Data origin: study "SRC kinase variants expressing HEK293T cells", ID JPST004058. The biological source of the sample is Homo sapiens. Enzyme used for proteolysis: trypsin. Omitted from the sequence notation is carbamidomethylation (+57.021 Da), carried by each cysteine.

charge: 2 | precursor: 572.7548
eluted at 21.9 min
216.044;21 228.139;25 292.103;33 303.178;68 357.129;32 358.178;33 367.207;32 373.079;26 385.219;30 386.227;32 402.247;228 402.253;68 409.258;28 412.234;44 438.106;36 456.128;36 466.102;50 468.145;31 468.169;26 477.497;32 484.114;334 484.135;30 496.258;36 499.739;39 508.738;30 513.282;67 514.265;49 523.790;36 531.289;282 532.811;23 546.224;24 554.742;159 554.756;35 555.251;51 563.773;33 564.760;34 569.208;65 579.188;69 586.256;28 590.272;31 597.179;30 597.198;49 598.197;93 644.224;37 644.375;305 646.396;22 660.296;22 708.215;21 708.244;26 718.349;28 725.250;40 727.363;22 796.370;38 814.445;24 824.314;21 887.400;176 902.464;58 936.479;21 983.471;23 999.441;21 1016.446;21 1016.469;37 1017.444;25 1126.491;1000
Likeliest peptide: QEY(+79.97)LEVQR (99%)
Monoisotopic mass: 1143.4962 Da; Mass error: -1.0 ppm; Share of listed intensity explained: 37%; Bonds covered: 6 of 7; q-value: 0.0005; From protein: Hepatocyte growth factor-regulated tyrosine kinase substrate (HGS, O14964); Protein positions: 522-529; Order not fixed by the main ion series: Q7-R8
Peak assignments:
216.04  imm. Y(ph)
303.18  y(2)
385.22  y(3)-NH3
402.25  y(3)
484.11  b(3)-NH3
513.28  y(4)-H2O
514.27  y(4)-NH3
531.29  y(4)
597.20  b(4)-NH3
644.38  y(5)
725.25  b(5)-H2O
887.40  y(6)
1016.45  y(7)
1017.44  y(7) isotope